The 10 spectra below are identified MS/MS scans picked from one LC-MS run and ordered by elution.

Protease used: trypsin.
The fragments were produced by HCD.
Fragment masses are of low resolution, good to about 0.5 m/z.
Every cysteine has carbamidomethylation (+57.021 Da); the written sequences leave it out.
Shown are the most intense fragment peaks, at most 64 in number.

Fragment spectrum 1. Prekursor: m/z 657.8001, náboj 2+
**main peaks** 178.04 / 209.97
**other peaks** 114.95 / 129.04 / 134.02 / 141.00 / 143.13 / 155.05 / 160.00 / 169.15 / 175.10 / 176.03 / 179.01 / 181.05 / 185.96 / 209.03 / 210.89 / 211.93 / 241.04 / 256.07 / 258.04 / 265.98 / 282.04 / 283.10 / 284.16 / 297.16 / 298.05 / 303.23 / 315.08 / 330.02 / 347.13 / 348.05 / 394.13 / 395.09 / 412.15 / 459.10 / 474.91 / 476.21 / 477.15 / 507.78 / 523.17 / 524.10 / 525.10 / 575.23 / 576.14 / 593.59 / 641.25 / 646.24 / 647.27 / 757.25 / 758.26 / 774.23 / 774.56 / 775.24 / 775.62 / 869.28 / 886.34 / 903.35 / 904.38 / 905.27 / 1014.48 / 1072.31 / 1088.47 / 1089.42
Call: EPGQEQAVEGDR
Confidence: almost certain
Lower-ranked matches: nothing close
Calculated mass: 1313.5848 Da
Precursor error: +0.7 ppm
Ions assigned: 175.10 y1 | 209.03 b2-18 | 256.07 a3 | 330.02 y3-17 | 347.13 y3 | 394.13 b4-18 | 412.15 b4 | 459.10 y4-17 | 476.21 y4 | 477.15 y4 M+1 | 523.17 b5-18 | 575.23 y5 | 641.25 a6 | 646.24 y6 | 757.25 y7-17 | 886.34 y8-17 | 903.35 y8 | 1014.48 y9-17 | 1088.47 y10

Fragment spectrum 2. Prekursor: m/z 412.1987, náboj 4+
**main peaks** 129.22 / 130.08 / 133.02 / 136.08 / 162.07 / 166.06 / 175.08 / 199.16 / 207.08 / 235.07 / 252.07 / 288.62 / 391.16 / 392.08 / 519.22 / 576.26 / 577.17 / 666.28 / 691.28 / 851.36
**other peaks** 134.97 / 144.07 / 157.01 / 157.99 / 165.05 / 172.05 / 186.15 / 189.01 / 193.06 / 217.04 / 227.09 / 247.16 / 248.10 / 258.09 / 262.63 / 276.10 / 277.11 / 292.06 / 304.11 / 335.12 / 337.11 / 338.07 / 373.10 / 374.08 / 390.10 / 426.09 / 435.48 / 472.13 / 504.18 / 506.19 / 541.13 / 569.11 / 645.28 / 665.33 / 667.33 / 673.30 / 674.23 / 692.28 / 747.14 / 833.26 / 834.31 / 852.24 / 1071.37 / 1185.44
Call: LIPHNGYCDGKSER
Confidence: almost certain
Lower-ranked matches: nothing close
Calculated mass: 1644.7678 Da
Precursor error: -1.3 ppm
Ions assigned: 136.08 immonium Y | 157.01 y1-18 | 175.08 y1 | 199.16 a2 | 227.09 b2 | 288.62 y5^2 or b5^2 | 304.11 y2 | 373.10 y3-18 | 391.16 y3 | 392.08 y3 M+1 | 426.09 y7^2 | 519.22 y4 | 576.26 y5 | 577.17 y5 M+1 | 673.30 y6-18 | 674.23 y6-17 | 691.28 y6 | 692.28 y6 M+1 | 851.36 y7 | 852.24 y7 M+1 | 1071.37 y9 | 1185.44 y10

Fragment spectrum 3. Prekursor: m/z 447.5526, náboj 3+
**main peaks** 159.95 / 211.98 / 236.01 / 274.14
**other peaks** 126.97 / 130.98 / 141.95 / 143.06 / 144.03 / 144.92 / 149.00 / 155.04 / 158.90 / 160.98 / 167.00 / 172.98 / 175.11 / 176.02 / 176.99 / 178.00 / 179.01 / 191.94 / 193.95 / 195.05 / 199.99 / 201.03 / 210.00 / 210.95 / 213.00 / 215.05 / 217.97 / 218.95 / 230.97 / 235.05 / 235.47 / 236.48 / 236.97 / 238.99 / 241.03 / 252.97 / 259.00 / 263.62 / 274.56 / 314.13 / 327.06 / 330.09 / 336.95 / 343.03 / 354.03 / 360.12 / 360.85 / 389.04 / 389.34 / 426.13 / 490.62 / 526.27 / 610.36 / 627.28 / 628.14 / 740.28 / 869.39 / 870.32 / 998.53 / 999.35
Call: AAAEEEITHDVR
Confidence: almost certain
Lower-ranked matches: nothing close
Calculated mass: 1339.6368 Da
Precursor error: -0.6 ppm
Ions assigned: 143.06 b2 | 175.11 y1 | 263.62 y4^2 | 274.14 y2 | 314.13 y5^2 | 343.03 b4 | 526.27 y4 | 610.36 y5-17 | 627.28 y5 | 628.14 y5 M+1 | 740.28 y6 | 869.39 y7 | 870.32 y7 M+1 | 998.53 y8 | 999.35 y8 M+1

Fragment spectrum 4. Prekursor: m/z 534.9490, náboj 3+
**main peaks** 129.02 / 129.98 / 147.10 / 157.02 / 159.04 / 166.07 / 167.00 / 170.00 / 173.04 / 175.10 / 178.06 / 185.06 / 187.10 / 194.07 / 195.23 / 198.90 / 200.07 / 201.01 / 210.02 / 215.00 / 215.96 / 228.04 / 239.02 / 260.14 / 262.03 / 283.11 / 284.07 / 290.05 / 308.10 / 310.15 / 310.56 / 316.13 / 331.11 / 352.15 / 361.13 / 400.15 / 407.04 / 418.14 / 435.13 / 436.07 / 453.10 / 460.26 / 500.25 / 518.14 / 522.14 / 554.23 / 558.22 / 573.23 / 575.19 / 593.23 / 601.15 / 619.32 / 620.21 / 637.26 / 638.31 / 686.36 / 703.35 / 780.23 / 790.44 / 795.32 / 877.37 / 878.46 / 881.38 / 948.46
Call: HTLTTTASSQDVTLK
Confidence: almost certain
Lower-ranked matches: nothing close
Calculated mass: 1601.8261 Da
Precursor error: -0.6 ppm
Ions assigned: 129.02 y1-18 | 147.10 y1 | 239.02 b2 | 260.14 y2 | 352.15 b3 | 361.13 y3 | 407.04 b8^2 | 453.10 b4 | 460.26 y4 | 554.23 b5 | 558.22 y5-17 | 575.19 y5 | 637.26 b6-18 | 638.31 b6-18 M+1 | 703.35 y6 | 790.44 y7 | 795.32 b8-18 | 877.37 y8 | 878.46 y8 M+1 | 948.46 y9

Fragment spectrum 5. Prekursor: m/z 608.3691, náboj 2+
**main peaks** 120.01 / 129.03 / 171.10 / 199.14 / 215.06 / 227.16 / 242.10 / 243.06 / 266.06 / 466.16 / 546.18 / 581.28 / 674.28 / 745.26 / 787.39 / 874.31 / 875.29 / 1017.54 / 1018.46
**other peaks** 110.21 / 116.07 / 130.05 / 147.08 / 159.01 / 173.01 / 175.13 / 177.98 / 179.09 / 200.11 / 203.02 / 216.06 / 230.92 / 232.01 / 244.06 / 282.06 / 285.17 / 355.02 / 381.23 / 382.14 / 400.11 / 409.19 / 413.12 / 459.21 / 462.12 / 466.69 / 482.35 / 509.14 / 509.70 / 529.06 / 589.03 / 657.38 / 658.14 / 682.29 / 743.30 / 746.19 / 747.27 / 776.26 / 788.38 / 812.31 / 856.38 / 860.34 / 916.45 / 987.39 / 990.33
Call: VVTELQSALKK
Confidence: almost certain
Lower-ranked matches: nothing close
Calculated mass: 1214.7234 Da
Precursor error: +0.2 ppm
Ions assigned: 129.03 y1-18 | 147.08 y1 | 171.10 a2 | 199.14 b2 | 282.06 b3-18 | 459.21 y4 | 546.18 y5 | 657.38 y6-17 | 674.28 y6 | 787.39 y7 | 788.38 y7 M+1 | 916.45 y8 | 1017.54 y9 | 1018.46 y9 M+1

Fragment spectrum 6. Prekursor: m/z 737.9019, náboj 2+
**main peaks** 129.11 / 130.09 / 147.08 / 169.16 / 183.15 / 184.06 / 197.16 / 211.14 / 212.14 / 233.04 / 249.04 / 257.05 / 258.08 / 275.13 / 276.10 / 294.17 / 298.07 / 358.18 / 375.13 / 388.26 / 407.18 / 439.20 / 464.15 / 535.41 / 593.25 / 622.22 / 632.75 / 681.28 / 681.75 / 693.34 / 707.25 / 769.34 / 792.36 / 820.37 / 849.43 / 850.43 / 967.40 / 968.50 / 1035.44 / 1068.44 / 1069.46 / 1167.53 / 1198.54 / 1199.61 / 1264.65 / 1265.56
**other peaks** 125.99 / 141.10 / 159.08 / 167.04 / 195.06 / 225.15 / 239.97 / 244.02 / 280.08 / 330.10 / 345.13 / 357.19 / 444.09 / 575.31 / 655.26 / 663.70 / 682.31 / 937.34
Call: IPPVTFINEGPYK
Confidence: almost certain
Lower-ranked matches: nothing close
Calculated mass: 1473.7868 Da
Precursor error: +1.7 ppm
Ions assigned: 129.11 y1-18 | 147.08 y1 | 183.15 a2 | 211.14 b2 | 280.08 a3 | 407.18 y3 or b4 | 464.15 y4 | 593.25 y5 | 632.75 y11^2 | 655.26 b6 | 681.28 y12^2 | 707.25 y6 | 820.37 y7 | 967.40 y8 | 968.50 y8 M+1 | 1068.44 y9 | 1069.46 y9 M+1 | 1167.53 y10 | 1264.65 y11 | 1265.56 y11 M+1

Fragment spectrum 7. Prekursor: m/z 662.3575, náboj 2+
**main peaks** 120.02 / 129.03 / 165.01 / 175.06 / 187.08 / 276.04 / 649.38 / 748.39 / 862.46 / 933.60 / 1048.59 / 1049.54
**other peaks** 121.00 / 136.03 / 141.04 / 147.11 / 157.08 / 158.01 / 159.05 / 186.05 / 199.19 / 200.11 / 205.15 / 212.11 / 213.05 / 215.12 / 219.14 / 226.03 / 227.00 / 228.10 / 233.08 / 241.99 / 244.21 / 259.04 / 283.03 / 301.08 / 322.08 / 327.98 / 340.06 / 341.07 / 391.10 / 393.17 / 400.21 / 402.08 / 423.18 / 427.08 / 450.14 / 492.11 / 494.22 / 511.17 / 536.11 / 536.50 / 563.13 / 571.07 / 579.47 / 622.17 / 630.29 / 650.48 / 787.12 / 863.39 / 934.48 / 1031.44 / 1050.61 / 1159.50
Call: FQDANVLLTFR
Confidence: almost certain
Lower-ranked matches: nothing close
Calculated mass: 1322.6983 Da
Precursor error: +1.6 ppm
Ions assigned: 157.08 y1-18 | 158.01 y1-17 | 175.06 y1 | 259.04 b2-17 | 276.04 b2 | 322.08 y2 | 391.10 b3 | 423.18 y3 | 649.38 y5 | 650.48 y5 M+1 | 748.39 y6 | 862.46 y7 | 863.39 y7 M+1 | 933.60 y8 | 934.48 y8 M+1 | 1031.44 y9-17 | 1048.59 y9 | 1049.54 y9 M+1 | 1159.50 y10-17

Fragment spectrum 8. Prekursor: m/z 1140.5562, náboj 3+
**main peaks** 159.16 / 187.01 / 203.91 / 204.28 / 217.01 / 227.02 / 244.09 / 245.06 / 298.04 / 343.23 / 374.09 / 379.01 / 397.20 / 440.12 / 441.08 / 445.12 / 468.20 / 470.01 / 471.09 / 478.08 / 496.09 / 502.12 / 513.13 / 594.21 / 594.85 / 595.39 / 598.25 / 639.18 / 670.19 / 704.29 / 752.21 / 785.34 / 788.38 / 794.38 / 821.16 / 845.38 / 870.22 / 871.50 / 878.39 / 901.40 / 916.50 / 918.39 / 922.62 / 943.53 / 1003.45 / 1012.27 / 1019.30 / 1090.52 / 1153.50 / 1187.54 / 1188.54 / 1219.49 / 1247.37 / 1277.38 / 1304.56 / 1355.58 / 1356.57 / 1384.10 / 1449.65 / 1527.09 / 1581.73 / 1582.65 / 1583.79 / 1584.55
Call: (pyro)-QVVSVVQDEDAGLPFEAAPEPAPSSPDSVTELR
Confidence: highly likely
Lower-ranked matches: nothing close
Calculated mass: 3418.6416 Da
Precursor error: +1.5 ppm
Ions assigned: 397.20 b4 | 468.20 a5 | 496.09 b5 | 502.12 y9^2 | 594.21 y11^2 | 704.29 y6 | 916.50 y8 | 918.39 y18-17^2 or y18-18^2 | 1003.45 y9 | 1090.52 y10 | 1153.50 b11 | 1187.54 y11 | 1188.54 y11 M+1 | 1355.58 y13 | 1356.57 y13 M+1 | 1581.73 y15 | 1582.65 y15 M+1

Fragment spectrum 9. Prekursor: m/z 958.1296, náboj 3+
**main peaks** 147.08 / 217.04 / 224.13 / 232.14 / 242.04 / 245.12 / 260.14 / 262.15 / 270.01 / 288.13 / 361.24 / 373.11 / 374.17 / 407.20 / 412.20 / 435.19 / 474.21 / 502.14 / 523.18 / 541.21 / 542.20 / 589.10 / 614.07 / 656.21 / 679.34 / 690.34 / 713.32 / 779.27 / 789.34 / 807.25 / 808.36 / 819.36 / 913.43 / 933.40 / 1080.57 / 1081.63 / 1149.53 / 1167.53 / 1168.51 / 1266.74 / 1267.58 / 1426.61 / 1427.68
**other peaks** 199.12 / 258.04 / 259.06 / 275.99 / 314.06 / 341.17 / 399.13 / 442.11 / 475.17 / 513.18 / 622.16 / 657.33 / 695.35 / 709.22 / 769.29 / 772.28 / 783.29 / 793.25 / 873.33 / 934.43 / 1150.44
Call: ESAFPFQPGSVAEVCVSFNETDLTIK
Confidence: almost certain
Lower-ranked matches: nothing close
Calculated mass: 2871.3637 Da
Precursor error: +1.1 ppm
Ions assigned: 147.08 y1 | 217.04 b2 | 242.04 y2-18 | 260.14 y2 | 270.01 b3-18 | 288.13 b3 | 361.24 y3 | 435.19 b4 | 474.21 y4 | 541.21 y9^2 | 679.34 b6 | 690.34 y6 | 779.27 a7 | 789.34 b7-18 | 807.25 b7 | 808.36 b7 M+1 | 819.36 y7 | 913.43 y16^2 | 933.40 y8 | 934.43 y8 M+1 | 1080.57 y9 | 1081.63 y9 M+1 | 1149.53 y10-18 | 1150.44 y10-18 M+1 | 1167.53 y10 | 1168.51 y10 M+1 | 1266.74 y11 | 1267.58 y11 M+1 | 1426.61 y12 | 1427.68 y12 M+1

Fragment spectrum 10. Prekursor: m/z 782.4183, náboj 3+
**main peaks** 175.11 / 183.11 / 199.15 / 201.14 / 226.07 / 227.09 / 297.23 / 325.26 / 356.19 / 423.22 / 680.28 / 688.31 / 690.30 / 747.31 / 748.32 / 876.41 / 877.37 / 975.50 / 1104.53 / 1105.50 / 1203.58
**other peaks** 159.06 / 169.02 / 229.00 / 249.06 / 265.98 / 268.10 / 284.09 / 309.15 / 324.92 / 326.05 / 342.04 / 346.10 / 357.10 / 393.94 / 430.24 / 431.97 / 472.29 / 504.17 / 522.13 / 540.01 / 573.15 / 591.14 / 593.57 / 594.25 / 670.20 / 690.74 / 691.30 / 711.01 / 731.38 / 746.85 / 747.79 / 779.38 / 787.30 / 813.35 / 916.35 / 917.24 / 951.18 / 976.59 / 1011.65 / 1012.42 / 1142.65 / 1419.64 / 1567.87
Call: LLEVPAGVFTDVEVEGPAVTFR
Confidence: almost certain
Lower-ranked matches: nothing close
Calculated mass: 2344.2315 Da
Precursor error: +0.7 ppm
Ions assigned: 175.11 y1 | 199.15 a2 | 227.09 b2 | 297.23 y5^2 | 356.19 b3 | 357.10 b3 M+1 | 423.22 y3 | 504.17 y4-18 | 522.13 y4 | 680.28 b7 | 690.30 y6 | 747.31 y7 | 779.38 b8 | 876.41 y8 | 877.37 y8 M+1 | 975.50 y9 | 976.59 y9 M+1 | 1104.53 y10 | 1105.50 y10 M+1 | 1142.65 b11 | 1203.58 y11 | 1419.64 y13